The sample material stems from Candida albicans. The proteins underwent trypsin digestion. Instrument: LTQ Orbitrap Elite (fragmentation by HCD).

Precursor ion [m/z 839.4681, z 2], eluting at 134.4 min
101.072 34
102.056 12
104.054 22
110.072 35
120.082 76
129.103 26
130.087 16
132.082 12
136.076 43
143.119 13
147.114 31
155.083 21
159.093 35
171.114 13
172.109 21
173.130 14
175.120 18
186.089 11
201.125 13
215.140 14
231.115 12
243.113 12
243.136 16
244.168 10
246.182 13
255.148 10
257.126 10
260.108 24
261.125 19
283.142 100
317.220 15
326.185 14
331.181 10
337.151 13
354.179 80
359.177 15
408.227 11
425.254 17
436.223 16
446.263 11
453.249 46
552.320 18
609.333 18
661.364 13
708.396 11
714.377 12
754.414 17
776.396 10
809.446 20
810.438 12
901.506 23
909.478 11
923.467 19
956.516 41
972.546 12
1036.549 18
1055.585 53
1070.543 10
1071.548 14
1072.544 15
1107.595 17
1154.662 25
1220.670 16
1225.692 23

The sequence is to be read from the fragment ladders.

Converting the precursor at m/z 839.4681 (2+) to neutral mass gives 1676.922 Da.

Reading from the C-terminal end, the y series starts at water plus a proton (19.018):
y1 147.114: +128.096 = K
y2 246.182: +99.068 = V
y3 317.220: +71.038 = A
y4 446.263: +129.043 = E
y5 609.333: +163.070 = Y
y6 708.396: +99.063 = V
y7 809.446: +101.050 = T
y8 956.516: +147.070 = F
y9 1055.585: +99.069 = V
y10 1154.662: +99.077 = V
y11 1225.692: +71.030 = A
MH+ - last y ion: 452.24 = a stretch of undetermined residues

b ions: N-terminus first, starting mass one proton (1.007):
b2 171.114: +170.107 = tentatively A + V, or G + L/I, order unknown
b? 453.249: +282.135 = a stretch of undetermined residues

Sequence with mass gaps: [gap 170.107][gap 282.135]AVVFTVYEAVK.

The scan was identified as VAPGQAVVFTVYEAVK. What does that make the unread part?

The gap of 170.107 is VA, calculated 170.106.
The gap of 282.135 is PGQ, calculated 282.133.
Its calculated mass is 1676.914 Da, and the precursor gives 1676.922.

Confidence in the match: 99%
Ions assigned: 147.11 (y1), 246.18 (y2), 317.22 (y3), 446.26 (y4), 609.33 (y5), 708.40 (y6), 809.45 (y7), 956.52 (y8), 1055.59 (y9), 1154.66 (y10), 1225.69 (y11), 754.41 (y14++), 171.11 (b2), 453.25 (b5), 129.10 (y1-H2O), 130.09 (y1-NH3), 436.22 (b5-NH3), 143.12 (a2), 425.25 (a5), 257.13 (int GQA), 283.14 (int PGQ), 354.18 (int APGQ), 552.32 (int PGQAVV), 101.07 (Q immonium), 102.06 (E immonium), 120.08 (F immonium), 136.08 (Y immonium)